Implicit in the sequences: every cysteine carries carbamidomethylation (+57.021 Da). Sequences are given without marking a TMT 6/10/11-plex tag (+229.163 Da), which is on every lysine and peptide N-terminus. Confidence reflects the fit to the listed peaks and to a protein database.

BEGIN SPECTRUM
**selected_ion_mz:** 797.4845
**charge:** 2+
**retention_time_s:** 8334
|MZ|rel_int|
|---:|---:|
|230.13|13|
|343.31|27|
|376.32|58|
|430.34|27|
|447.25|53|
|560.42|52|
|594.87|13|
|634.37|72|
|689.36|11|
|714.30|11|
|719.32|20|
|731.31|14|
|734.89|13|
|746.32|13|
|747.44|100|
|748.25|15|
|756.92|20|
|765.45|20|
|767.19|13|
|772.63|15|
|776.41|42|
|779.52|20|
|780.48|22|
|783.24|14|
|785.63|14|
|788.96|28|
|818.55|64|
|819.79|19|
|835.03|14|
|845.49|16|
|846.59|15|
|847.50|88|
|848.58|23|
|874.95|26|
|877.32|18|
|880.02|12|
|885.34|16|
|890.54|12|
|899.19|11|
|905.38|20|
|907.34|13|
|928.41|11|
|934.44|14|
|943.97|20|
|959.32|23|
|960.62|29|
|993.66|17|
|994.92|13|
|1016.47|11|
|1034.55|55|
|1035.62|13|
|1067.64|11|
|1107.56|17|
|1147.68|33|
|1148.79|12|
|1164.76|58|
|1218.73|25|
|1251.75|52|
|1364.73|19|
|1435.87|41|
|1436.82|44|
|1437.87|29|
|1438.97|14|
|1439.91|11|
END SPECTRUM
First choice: LSGFIASELAK
Confidence in the match: 99%
Other possibilities: n/a
Modifications: only the fixed ones | Elemental formula: C68[13C]8H126N14[15N]2O20 | Mass error: +0.1 ppm | Cleavages seen: 10 of 10 | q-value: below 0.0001 | Protein: Microtubule-actin cross-linking factor 1, isoforms 6/7 (MACF1, O94854) | Protein's organism: Homo sapiens | Precursor neutral mass: 1592.954 Da
Peak labels: 343.31 b1; 376.32 y1; 430.34 b2; 447.25 y2; 560.42 y3; 634.37 b4; 689.36 y4; 747.44 b5; 748.25 b5 isotope; 776.41 y5; 818.55 b6; 847.50 y6; 848.58 y6 isotope; 960.62 y7; 1034.55 b8; 1035.62 b8 isotope; 1107.56 y8; 1147.68 b9; 1148.79 b9 isotope; 1164.76 y9; 1218.73 b10; 1251.75 y10

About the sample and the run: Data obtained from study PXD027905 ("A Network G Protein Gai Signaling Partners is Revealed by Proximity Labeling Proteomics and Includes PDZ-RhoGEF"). The sample was taken from Homo sapiens. Enzymatic digestion was performed using trypsin. Data were collected with CID fragmentation on Orbitrap Fusion. Fragment m/z values are accurate only to about 0.5.